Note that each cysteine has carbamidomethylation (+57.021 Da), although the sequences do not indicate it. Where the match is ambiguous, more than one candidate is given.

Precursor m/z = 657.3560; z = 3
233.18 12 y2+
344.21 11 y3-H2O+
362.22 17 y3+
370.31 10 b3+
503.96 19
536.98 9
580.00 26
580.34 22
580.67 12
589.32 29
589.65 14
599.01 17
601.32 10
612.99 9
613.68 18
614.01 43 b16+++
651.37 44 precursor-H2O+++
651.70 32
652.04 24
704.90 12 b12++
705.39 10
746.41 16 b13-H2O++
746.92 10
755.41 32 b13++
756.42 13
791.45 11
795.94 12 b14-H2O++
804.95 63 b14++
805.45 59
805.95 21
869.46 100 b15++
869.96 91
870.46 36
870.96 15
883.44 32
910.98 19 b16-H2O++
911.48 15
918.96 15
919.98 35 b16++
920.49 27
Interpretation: KKLPEELGRDQNTVETL, highly likely
Modified residues: none; Chemical formula: C84H144N24O30; Calculated mass: 1969.0480 Da; Matched intensity: 42%; Backbone bonds with an ion: 6 of 16; Species: Homo sapiens; Termini: one end was not made by the enzyme; Order not fixed by the main ion series: K1-L3, P4-N12

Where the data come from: Sample origin: Homo sapiens. Sample details: material: neural retina; clinical group: healthy (no visual impairment). Cleavage enzyme: chymotrypsin. Instrument of acquisition: timsTOF Pro 2. Fragment masses are of low resolution, good to about 0.5 m/z.